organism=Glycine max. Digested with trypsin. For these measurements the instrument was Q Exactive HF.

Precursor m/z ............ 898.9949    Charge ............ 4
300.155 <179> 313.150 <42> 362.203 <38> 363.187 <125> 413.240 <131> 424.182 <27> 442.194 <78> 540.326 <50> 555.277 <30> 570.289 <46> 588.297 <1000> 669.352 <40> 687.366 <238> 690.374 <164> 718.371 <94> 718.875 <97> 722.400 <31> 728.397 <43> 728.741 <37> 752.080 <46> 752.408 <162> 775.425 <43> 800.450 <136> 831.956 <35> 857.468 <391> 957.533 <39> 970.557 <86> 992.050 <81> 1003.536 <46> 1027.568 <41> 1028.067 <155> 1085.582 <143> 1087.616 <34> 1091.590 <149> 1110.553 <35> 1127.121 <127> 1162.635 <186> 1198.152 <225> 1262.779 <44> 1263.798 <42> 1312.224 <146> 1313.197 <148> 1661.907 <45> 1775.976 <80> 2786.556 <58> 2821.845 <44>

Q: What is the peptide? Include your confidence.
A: {"ANVVRPDWNGLNVLLLHAAQAAALDLGLVPQSEK": "99%"}

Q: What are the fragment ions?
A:
ion	m/z
y3+	363.187
y5+	588.297
y6+	687.366
y7+	800.450
y8+	857.468
y9+	970.557
y10+	1085.582
b5+	540.326
b7+	752.408
b10++	555.277
b13++	718.371
b15+	1661.907
b18++	992.050
b19++	1027.568
b20++	1091.590
b21++	1127.121
b22++	1162.635
b22+++	775.425
b23++	1198.152
y5-H2O+	570.289
y6-H2O+	669.352
y19-H2O++	957.533
PQS internal	313.150
PQSE internal	442.194
b13++ iso1	718.875
Probably mixed in: GIELIASENFTSFAVIEALGSALTNK, charge 3, m/z 899.15; its peaks: b3+ 300.155, y3+ 362.203, b4+ 413.240, y7+ 690.374, y10+ 1003.536